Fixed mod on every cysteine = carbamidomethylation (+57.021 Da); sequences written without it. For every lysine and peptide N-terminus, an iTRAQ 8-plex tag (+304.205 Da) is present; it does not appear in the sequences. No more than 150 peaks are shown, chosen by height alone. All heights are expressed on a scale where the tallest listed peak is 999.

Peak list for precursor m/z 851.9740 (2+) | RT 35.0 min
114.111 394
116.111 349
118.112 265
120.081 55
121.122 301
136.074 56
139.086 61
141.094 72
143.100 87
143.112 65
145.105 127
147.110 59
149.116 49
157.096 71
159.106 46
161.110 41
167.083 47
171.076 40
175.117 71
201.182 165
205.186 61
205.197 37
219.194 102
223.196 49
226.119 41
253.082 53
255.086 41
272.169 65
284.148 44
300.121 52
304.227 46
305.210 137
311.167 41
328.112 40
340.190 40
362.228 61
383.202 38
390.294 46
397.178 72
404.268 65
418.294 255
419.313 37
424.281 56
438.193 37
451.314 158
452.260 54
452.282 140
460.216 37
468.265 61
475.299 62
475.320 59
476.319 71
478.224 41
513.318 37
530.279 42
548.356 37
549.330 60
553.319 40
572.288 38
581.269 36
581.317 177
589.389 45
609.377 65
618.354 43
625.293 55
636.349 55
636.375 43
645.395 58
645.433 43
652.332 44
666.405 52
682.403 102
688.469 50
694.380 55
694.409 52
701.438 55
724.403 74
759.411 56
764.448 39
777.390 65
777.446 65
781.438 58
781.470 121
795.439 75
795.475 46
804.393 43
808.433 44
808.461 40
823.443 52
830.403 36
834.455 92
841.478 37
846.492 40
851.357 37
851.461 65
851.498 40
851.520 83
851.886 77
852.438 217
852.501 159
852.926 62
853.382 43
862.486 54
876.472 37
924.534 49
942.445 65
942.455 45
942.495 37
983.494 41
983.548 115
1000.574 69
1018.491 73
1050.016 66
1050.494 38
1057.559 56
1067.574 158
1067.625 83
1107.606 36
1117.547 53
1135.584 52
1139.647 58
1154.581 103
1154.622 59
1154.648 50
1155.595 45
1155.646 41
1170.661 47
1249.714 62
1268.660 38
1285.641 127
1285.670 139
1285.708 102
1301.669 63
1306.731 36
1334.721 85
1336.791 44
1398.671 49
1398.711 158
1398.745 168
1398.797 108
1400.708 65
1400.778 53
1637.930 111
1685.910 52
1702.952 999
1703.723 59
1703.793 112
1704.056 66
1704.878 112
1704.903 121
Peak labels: 175.117 -> y1, 272.169 -> y2, 513.318 -> y4, 841.478 -> y7, 1067.574 -> y9, 1154.622 -> y10, 1285.670 -> y11, 418.294 -> b1, 549.330 -> b2, 636.375 -> b3, 383.202 -> y3-NH3, 609.377 -> y5-NH3, 618.354 -> b3-H2O, 1285.708 -> b9-H2O, 390.294 -> a1, 305.210 -> whole tag, 114.111 -> reporter, 116.111 -> reporter, 118.112 -> reporter, 121.122 -> reporter
Suggested sequence: LMSPENTLLQPR
Reliability: 90%
Modifications: only the fixed ones
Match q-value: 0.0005
Source protein: DEP domain-containing protein (DEPTOR, A0ABI7XY19)
Residues: 145-156
Protein's organism: Felis catus
Likely co-fragmented peptide: ITYVPVGGGTPSVVTVDGTK/3 at m/z 852.49, with 451.314 -> y1, 682.403 -> b3, 724.403 -> y4, 781.470 -> b4, 1306.731 -> y10

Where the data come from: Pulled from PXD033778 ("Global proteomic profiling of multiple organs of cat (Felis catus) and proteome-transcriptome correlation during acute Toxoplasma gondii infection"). The sample is from Felis catus. Recorded for this sample: time: 7 days post-infection. The digesting enzyme was trypsin. MS instrument: TripleTOF 5600.